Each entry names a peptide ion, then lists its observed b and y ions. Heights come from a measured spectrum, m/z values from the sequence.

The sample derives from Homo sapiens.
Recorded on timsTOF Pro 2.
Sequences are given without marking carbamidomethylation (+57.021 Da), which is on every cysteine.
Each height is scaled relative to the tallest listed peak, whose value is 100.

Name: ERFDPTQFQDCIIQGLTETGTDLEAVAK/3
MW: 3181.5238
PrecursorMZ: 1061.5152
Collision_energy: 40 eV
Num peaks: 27
517.298 76 y5+
575.270 83 b9++
630.382 48 y6+
702.865 42 y14++
766.894 92 y15++
769.341 74 b12++
823.436 50 y16++
846.457 42 y8+
874.405 43 b7+
889.912 59 b14++
903.478 27 y9+
918.423 100 b15++
974.965 44 b16++
1004.526 35 y10+
1017.507 20 y19++
1021.474 56 b8+
1025.489 83 b17++
1081.536 56 y20++
1090.010 42 b18++
1133.568 21 y11+
1149.532 8 b9+
1234.616 64 y12+
1277.082 50 b22++
1347.700 41 y13+
1404.722 49 y14+
1532.780 21 y15+
1650.758 16 b13+

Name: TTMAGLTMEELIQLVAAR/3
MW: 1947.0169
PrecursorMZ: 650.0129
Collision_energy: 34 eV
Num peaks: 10
246.156 100 y2+
416.262 15 y4+
462.202 82 b5+
529.346 100 y5+
657.404 60 y6+
770.488 72 y7+
772.429 38 y14++
1012.615 29 y9+
1065.459 13 b10+
1141.658 94 y10+

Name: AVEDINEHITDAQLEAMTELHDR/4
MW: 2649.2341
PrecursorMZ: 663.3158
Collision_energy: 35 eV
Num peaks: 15
290.146 83 y2+
415.182 80 b4+
540.289 53 y4+
607.795 86 y10++
654.807 56 b12++
669.331 50 y5+
770.379 58 y6+
771.352 56 b7+
775.378 100 b14++
901.420 77 y7+
940.452 37 y16++
972.457 8 y8+
1101.499 23 y9+
1214.583 79 y10+
1342.642 24 y11+

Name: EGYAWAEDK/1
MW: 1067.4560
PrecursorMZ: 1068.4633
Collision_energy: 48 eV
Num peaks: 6
391.182 56 y3+
462.219 100 y4+
648.299 58 y5+
678.288 69 b6+
719.336 47 y6+
922.358 35 b8+

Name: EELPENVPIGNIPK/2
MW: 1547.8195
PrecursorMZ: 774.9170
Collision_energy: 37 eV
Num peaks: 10
259.092 53 b2+
357.250 46 y3+
372.177 49 b3+
528.314 79 y5+
738.451 100 y7+
837.519 42 y8+
951.562 26 y9+
1021.520 8 b9+
1080.605 36 y10+
1177.658 56 y11+

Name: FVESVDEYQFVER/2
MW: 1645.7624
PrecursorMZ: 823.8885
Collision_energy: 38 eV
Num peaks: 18
247.144 44 b2+
304.162 49 y2+
376.187 48 b3+
403.230 48 y3+
463.219 42 b4+
550.298 46 y4+
562.287 19 b5+
677.314 43 b6+
678.357 27 y5+
806.357 43 b7+
841.420 36 y6+
969.420 21 b8+
970.463 28 y7+
1085.490 100 y8+
1184.558 27 y9+
1244.547 16 b10+
1271.590 36 y10+
1400.633 37 y11+

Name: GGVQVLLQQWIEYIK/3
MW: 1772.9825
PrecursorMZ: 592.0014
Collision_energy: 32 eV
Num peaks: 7
441.246 78 b5+
552.303 100 y4+
554.330 78 b6+
665.387 73 y5+
667.379 49 y10++
851.466 15 y6+
979.525 15 y7+

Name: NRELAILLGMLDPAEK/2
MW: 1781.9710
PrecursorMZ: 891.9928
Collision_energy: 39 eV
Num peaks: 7
400.194 50 b3+
444.245 97 y4+
584.315 29 b5+
672.356 85 y6+
860.418 93 y8+
923.567 100 b8+
1339.740 91 b12+

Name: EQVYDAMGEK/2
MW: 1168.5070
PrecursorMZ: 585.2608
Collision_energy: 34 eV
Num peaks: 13
258.108 81 b2+
276.155 60 y2+
333.177 74 y3+
357.177 30 b3+
464.217 31 y4+
520.240 27 b4+
535.254 100 y5+
635.267 29 b5+
650.281 87 y6+
813.345 80 y7+
894.366 31 b8+
912.413 41 y8+
1023.409 27 b9+

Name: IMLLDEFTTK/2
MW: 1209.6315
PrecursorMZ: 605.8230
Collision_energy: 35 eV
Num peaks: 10
245.132 34 b2+
349.208 39 y3+
358.216 42 b3+
496.277 72 y4+
586.327 15 b5+
625.319 66 y5+
740.346 48 y6+
853.430 100 y7+
966.514 98 y8+
1097.555 43 y9+

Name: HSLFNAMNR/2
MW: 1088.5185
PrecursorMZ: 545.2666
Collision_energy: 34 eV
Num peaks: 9
338.182 74 b3+
420.202 89 y3+
491.239 89 y4+
605.282 69 y5+
670.331 57 b6+
752.351 77 y6+
865.435 71 y7+
915.414 100 b8+
952.467 64 y8+

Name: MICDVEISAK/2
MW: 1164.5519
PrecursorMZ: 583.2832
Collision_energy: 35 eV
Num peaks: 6
305.182 75 y3+
547.309 80 y5+
646.377 100 y6+
761.404 22 y7+
921.435 52 y8+
1034.519 83 y9+